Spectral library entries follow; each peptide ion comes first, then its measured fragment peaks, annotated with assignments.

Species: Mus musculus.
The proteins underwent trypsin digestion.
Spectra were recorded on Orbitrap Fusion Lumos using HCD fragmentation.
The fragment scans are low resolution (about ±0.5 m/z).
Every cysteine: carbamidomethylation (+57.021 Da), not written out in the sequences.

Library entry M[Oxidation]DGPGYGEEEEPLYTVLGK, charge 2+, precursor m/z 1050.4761
129.12; 28 "y1-H2O" | 131.09; 15 | 136.11; 19 "Imm-Y" | 147.15; 52 "y1" | 155.07; 10 | 186.12; 11 "y2-H2O" | 201.06; 18 | 204.12; 59 "y2" | 212.09; 10 | 263.05; 27 "b2" |
314.83; 14 | 317.24; 71 "y3" | 318.19; 27 | 320.18; 13 "b3" | 327.16; 11 | 328.15; 12 | 347.19; 18 | 375.13; 10 | 392.11; 12 | 410.05; 11 |
416.20; 30 "y4" | 438.05; 12 | 457.25; 37 | 458.10; 15 | 465.17; 10 | 474.23; 14 "b5" | 475.19; 10 | 476.11; 15 | 486.10; 10 | 500.23; 15 "y5-NH3" |
517.26; 54 "y5" | 518.19; 12 "y5 13C" | 535.06; 10 | 545.19; 14 | 555.22; 11 | 556.25; 19 | 571.16; 15 | 573.16; 32 | 574.19; 32 | 585.30; 13 |
591.06; 11 | 609.12; 19 "a6" | 633.19; 14 | 637.19; 20 "b6" | 642.23; 52 | 680.35; 33 "y6" | 681.28; 21 | 683.27; 11 | 687.41; 12 | 696.43; 15 |
716.17; 11 | 741.04; 11 | 810.27; 14 | 820.40; 16 | 823.42; 15 "b8" | 824.30; 13 | 890.55; 100 "y8" | 891.46; 90 | 892.37; 15 | 902.38; 10 |
905.35; 10 | 919.50; 20 "y17 2+" | 1001.62; 13 | 1463.69; 11 "y13"
Estimated confidence: 0.99

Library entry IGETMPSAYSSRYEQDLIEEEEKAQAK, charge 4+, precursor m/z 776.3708
129.11; 5 "y1-H2O" | 147.15; 7 "y1" | 157.10; 6 | 171.13; 15 "b2" | 185.12; 7 | 187.10; 6 | 201.18; 6 | 213.12; 6 | 270.14; 7 | 288.10; 15 |
300.14; 6 "b3" | 325.15; 6 | 343.20; 8 | 383.10; 6 "b4-H2O" | 401.14; 9 "b4" | 417.20; 6 "y4" | 456.26; 8 | 481.06; 5 | 531.38; 6 "y9 2+" | 545.36; 6 "y5" |
637.68; 5 | 642.71; 14 | 643.43; 17 | 644.28; 12 | 666.27; 6 | 685.35; 8 | 699.51; 12 | 708.32; 6 | 726.60; 29 | 727.59; 8 |
755.29; 11 | 756.24; 6 | 758.32; 7 | 759.29; 6 | 767.49; 10 | 770.68; 8 | 772.86; 6 | 782.78; 6 | 794.32; 7 | 803.39; 6 "y7" |
810.64; 6 | 820.26; 6 | 825.59; 8 "y21 3+" | 843.87; 8 | 852.18; 12 | 857.88; 100 "y22 3+" | 858.61; 78 | 862.80; 6 | 864.00; 6 | 865.40; 12 |
866.40; 8 | 867.54; 14 | 868.28; 14 | 901.64; 20 "y23 3+" | 902.40; 8 | 915.02; 7 | 919.77; 6 | 924.05; 7 | 932.47; 7 | 935.43; 9 "y24 3+" |
978.44; 6 | 997.76; 6 | 1286.36; 16 "y22 2+" | 1287.27; 10
Estimated confidence: 0.99

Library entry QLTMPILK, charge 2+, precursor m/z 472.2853
110.02; 7 | 120.12; 48 | 129.12; 29 "y1-H2O" | 130.10; 14 | 136.04; 8 | 143.12; 12 | 147.07; 34 "y1" | 157.11; 9 | 173.15; 10 | 175.13; 16 |
183.15; 15 | 185.24; 7 | 196.15; 20 | 197.13; 34 | 199.15; 8 | 201.13; 8 | 205.13; 15 | 211.11; 19 | 214.17; 28 "a2" | 215.02; 9 |
224.14; 12 "b2-H2O" | 225.10; 8 | 227.18; 7 | 228.14; 9 | 233.08; 11 | 242.12; 16 "b2" | 244.12; 9 | 260.20; 37 "y2" | 277.23; 8 | 308.14; 7 |
319.58; 7 | 324.19; 16 | 325.15; 9 | 326.14; 35 "b3-NH3" | 343.22; 8 "b3" | 354.12; 8 | 359.25; 7 | 363.10; 16 | 372.12; 8 | 373.22; 10 "y3" |
381.11; 7 | 387.21; 10 | 388.17; 22 | 389.13; 14 | 428.20; 14 | 430.53; 7 | 444.21; 40 | 454.19; 24 | 455.10; 16 | 456.16; 17 "b4-H2O" |
457.30; 11 | 463.43; 98 "prec-H2O 2+" | 470.26; 100 "y4" | 487.28; 11 | 601.26; 22 "y5" | 602.29; 9 "y5 13C" | 625.95; 11 | 654.29; 7 | 666.28; 30 "b6-H2O" | 667.28; 12 |
702.35; 48 "y6" | 703.42; 22 "y6 13C" | 779.40; 8 "b7-H2O" | 815.47; 7 "y7"
Estimated confidence: 0.99

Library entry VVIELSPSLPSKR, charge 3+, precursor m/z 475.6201
120.13; 15 | 129.12; 32 | 130.08; 11 | 147.10; 38 | 155.09; 12 | 171.17; 84 "a2" | 173.12; 42 | 175.16; 21 "y1" | 180.10; 10 | 185.16; 13 |
187.17; 100 | 199.16; 41 "b2" | 201.15; 29 | 215.14; 52 | 229.15; 16 | 233.11; 12 | 242.22; 13 | 243.15; 52 | 244.23; 21 | 248.14; 11 |
260.18; 15 | 261.15; 16 | 276.13; 11 | 312.16; 14 "b3" | 350.64; 14 | 356.16; 12 | 375.16; 13 | 376.11; 12 | 377.12; 11 | 392.90; 67 "y7 2+" |
436.38; 37 "y8 2+" | 441.31; 13 "b4" | 443.26; 13 | 457.16; 11 | 458.15; 20 | 487.27; 41 "y4" | 488.22; 18 "y4 13C" | 492.96; 25 "y9 2+" | 497.26; 12 | 520.87; 10 |
527.30; 12 | 548.53; 21 | 557.37; 24 "y10 2+" | 600.28; 13 "y5" | 613.89; 68 "y11 2+" | 623.22; 28 | 635.33; 20 | 678.28; 10 | 687.36; 14 "y6" | 690.27; 14 |
691.29; 16 | 700.36; 47 | 735.51; 10 | 736.38; 74 | 737.35; 20 | 748.39; 13 | 784.41; 85 "y7" | 785.36; 27 "y7 13C" | 799.33; 19 | 837.34; 10 |
871.45; 35 "y8" | 872.39; 12 "y8 13C" | 927.47; 10 | 984.52; 16 "y9"
Estimated confidence: 0.99

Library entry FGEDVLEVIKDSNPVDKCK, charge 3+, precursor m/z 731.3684
120.06; 100 "Imm-F" | 121.02; 13 | 127.01; 21 | 129.15; 28 "y1-H2O" | 147.07; 48 "y1" | 169.08; 20 | 183.16; 24 | 185.07; 16 | 187.09; 28 "b2-H2O" | 201.06; 22 |
205.15; 34 "b2" | 215.16; 14 | 227.07; 15 | 229.07; 17 | 249.08; 14 | 435.18; 22 "y3" | 449.12; 21 "b4" | 452.31; 15 | 458.15; 14 | 459.18; 17 |
460.20; 21 | 493.20; 18 | 520.27; 25 | 543.39; 13 | 550.18; 20 "y4" | 556.19; 14 | 562.12; 13 | 584.11; 18 | 585.21; 14 | 593.81; 16 |
604.10; 14 | 631.36; 16 | 652.54; 21 "y11 2+" | 657.34; 13 | 659.13; 21 | 665.94; 15 | 669.57; 16 | 674.56; 24 | 679.04; 15 | 688.11; 17 |
689.20; 14 | 696.65; 15 | 702.40; 15 | 703.25; 18 | 704.30; 17 | 713.30; 24 | 714.27; 41 | 715.21; 21 | 722.35; 17 | 723.53; 27 |
728.43; 15 | 743.23; 14 | 746.29; 28 "y6" | 766.73; 39 "y13 2+" | 767.53; 22 | 776.08; 14 | 815.57; 21 | 823.20; 65 "y14 2+" | 823.95; 52 | 872.68; 26 "y15 2+" |
873.50; 18 | 930.27; 44 "y16 2+" | 931.35; 29 | 1023.28; 16 "y18 2+ or b18 2+"
Estimated confidence: 0.99